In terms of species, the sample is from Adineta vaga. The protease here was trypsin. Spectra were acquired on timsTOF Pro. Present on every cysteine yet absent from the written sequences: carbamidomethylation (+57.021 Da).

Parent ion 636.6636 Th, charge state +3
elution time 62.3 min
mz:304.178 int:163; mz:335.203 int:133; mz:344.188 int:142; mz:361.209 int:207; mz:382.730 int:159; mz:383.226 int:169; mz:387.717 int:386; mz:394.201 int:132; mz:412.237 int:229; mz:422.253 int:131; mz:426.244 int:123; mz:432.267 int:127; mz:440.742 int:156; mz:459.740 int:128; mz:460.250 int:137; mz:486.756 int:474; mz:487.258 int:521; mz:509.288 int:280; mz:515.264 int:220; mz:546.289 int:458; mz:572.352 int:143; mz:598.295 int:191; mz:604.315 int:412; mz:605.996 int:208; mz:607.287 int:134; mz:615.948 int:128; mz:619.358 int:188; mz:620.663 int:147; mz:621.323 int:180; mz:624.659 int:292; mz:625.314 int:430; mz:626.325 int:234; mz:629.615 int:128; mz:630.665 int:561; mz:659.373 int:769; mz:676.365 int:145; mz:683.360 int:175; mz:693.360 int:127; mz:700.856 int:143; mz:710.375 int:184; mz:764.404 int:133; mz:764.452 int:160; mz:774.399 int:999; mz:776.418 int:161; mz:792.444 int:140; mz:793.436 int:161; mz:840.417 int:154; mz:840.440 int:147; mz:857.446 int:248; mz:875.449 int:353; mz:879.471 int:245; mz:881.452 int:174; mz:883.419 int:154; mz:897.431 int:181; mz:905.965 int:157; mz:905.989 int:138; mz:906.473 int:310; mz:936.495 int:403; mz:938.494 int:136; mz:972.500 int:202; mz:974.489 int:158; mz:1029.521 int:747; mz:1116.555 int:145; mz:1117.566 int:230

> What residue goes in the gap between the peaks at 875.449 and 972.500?
The gap is 97.051, which matches proline (P), residue mass 97.053.

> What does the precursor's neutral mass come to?
Subtract 1.00728 from the m/z and multiply the result by 3: 1906.969 Da.

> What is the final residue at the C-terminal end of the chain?
Residue: lysine (K).

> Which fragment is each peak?
361.209 = y_3 +VDK, 546.289 = y_5 +GQ, 659.373 = y_6 +L, 774.399 = y_7 +D, 875.449 = y_8 +T, 972.500 = y_9 +P, 486.756 = y_9++, 1029.521 = y_10 +G, 515.264 = y_10++, 1116.555 = y_11 +S, 764.404 = y_15++, 857.446 = y_16++ +W, 905.965 = y_17++ +P, 604.315 = y_17+++, 509.288 = b_4, 792.444 = b_7 +PSV, 879.471 = b_8 +S, 936.495 = b_9 +G, 625.314 = b_12++ +PTD, 710.375 = b_14++ +LG, 881.452 = b_17++ +QVD, 387.717 = b_7-H2O++, 1117.566 = b_11-NH3, 630.665 = precursor-H2O+++, 412.237 = internal PWK, 487.258 = y_9++ 13C, 906.473 = y_17++ 13C

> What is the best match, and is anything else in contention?
#1 PPWKPSVSGPTDLGQVDK: 99%